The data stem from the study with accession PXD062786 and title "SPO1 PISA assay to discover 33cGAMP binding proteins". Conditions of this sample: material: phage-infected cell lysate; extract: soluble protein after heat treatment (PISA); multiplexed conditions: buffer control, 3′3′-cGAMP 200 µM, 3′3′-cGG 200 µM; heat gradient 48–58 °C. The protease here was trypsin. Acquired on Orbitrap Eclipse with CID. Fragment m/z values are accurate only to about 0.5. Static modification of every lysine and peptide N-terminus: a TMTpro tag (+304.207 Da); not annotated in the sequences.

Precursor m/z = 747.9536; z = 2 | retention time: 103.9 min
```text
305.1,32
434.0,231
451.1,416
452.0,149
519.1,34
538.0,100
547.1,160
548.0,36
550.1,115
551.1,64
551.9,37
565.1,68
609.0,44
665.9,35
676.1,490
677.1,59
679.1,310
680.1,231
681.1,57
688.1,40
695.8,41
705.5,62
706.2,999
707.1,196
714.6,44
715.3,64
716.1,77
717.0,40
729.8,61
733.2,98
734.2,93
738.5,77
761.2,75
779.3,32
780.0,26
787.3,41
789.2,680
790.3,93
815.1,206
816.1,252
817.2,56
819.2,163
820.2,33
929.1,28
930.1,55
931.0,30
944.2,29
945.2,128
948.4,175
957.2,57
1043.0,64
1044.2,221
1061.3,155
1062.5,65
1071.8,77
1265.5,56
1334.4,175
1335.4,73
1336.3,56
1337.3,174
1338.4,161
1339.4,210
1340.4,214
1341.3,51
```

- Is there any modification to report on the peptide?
  No, there is none to report.

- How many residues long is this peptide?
  It contains 8 residues.

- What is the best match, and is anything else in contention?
  EIEIPASK
P(correct): 0.99

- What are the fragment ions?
  451.1 -> y1, 538.0 -> y2, 609.0 -> y3, 706.2 -> y4, 819.2 -> y5, 948.4 -> y6, 1061.3 -> y7, 434.0 -> b1, 547.1 -> b2, 676.1 -> b3, 789.2 -> b4, 957.2 -> b6, 1044.2 -> b7, 688.1 -> y4-18, 519.1 -> a2, 761.2 -> a4, 452.0 -> y1 M+1, 548.0 -> b2 M+1, 677.1 -> b3 M+1, 707.1 -> y4 M+1, 790.3 -> b4 M+1, 820.2 -> y5 M+1, 1062.5 -> y7 M+1

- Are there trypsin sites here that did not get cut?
  None present.

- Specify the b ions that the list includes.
  b1, b2, b3, b4, b6 and b7.

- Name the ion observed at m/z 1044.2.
  For m/z 1044.2, the assignment is b7: the first 7 residues (EIEIPAS), charge 1+.

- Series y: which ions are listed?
  y1, y2, y3, y4, y5, y6 and y7.